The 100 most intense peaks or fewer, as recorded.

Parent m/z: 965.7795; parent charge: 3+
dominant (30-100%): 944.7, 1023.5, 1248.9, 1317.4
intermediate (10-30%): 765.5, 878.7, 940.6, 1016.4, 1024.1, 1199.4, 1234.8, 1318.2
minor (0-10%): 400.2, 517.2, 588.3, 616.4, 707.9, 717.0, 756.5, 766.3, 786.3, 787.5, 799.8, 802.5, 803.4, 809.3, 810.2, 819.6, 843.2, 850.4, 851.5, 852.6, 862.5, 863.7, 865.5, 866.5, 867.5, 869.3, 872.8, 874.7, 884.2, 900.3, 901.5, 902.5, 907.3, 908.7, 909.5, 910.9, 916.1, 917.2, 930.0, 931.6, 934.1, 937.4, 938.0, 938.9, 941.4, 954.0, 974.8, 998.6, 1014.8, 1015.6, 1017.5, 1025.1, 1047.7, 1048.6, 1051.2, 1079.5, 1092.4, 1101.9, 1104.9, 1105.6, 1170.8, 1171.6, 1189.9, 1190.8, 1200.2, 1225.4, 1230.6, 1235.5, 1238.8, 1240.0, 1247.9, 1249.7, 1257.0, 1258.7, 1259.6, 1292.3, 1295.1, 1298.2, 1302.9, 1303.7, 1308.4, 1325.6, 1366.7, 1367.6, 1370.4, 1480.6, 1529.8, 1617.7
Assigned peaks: 850.4 [y7] | 1079.5 [y10] | 1366.7 [y13] | 819.6 [y15++] | 884.2 [y16++] | 940.6 [y17++] | 1047.7 [y19++] | 1298.2 [y24++] | 616.4 [b4] | 802.5 [b6] | 901.5 [b7] | 1016.4 [b8] | 1258.7 [b10] | 765.5 [b12++] | 852.6 [b14++] | 1023.5 [b18++] | 1170.8 [b20++] | 1199.4 [b21++] | 1248.9 [b22++] | 1317.4 [b23++] | 878.7 [b23+++] | 803.4 [b6 isotope] | 851.5 [y7 isotope] | 1017.5 [b8 isotope] | 1259.6 [b10 isotope] | 1367.6 [y13 isotope]
Interpretation: [TMT6plex]-ASEVGEVDLERDSSLGGDYMGVHPM[Oxidation], fairly confident; alternatively [TMT6plex]-ASEVGEVDLERDSSLGGDYMGVHP[Oxidation]M, doubtful
The site of the modification is ambiguous.
Theoretical neutral mass: 2894.3265 Da
Error: -3.4 ppm
Matched intensity: 47%
Protein: Bile acid-CoA:amino acid N-acyltransferase (Baat, Q63276)
Position in protein: 52-76
Precursor neutral mass: 2894.317 Da
Cleavage: one end was not made by the enzyme
Order not fixed by the main ion series: S2-V4, G5-E6, R11-D12, G16-D18, Y19-M20, P24-M25

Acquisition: Source species: Rattus norvegicus. Experimental condition: strain: Han Wistar (RjHan:WI); time: 12 weeks on diet; diet: CDAA and CSAA animals mixed in one TMT plex. The enzyme used for digestion was trypsin. Instrument and fragmentation method: Orbitrap Fusion Lumos, CID. MS2 resolution: low (0.5 m/z tolerance).